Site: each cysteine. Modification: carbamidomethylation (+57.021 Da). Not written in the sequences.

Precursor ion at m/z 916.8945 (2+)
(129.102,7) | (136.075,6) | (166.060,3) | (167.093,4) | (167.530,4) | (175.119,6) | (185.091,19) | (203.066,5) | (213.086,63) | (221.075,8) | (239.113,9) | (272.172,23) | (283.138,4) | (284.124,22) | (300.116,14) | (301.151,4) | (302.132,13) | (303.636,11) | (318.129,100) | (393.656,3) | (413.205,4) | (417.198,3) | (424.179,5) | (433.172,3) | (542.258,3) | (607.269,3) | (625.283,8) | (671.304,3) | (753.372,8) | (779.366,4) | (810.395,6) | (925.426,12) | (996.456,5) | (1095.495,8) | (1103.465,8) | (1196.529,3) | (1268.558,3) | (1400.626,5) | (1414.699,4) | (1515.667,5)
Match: DSVMSAN(deam)GKPDPDTVPDS
Est. probability: 80%
Lower-ranked matches: none
Measured neutral mass: 1831.774 Da
Labelled peaks:
318.129: y3
213.086: internal PD
284.124: b3-H2O
185.091: internal PD-CO
300.116: y3-H2O
302.132: b3
221.075: y2
1103.465: b11
625.283: internal PDPDTV
203.066: b2
1515.667: b15
1400.626: y14
413.205: internal PDTV
301.151: internal N(deam)GK
417.198: y4
433.172: b4

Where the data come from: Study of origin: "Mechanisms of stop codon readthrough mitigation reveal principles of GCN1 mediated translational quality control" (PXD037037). Species in the dataset: Caenorhabditis elegans and Homo sapiens. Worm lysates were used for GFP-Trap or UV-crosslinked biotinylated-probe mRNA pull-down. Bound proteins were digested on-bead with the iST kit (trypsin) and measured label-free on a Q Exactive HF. The digestion used trypsin. Acquisition details: instrument Q Exactive HF, fragmentation HCD.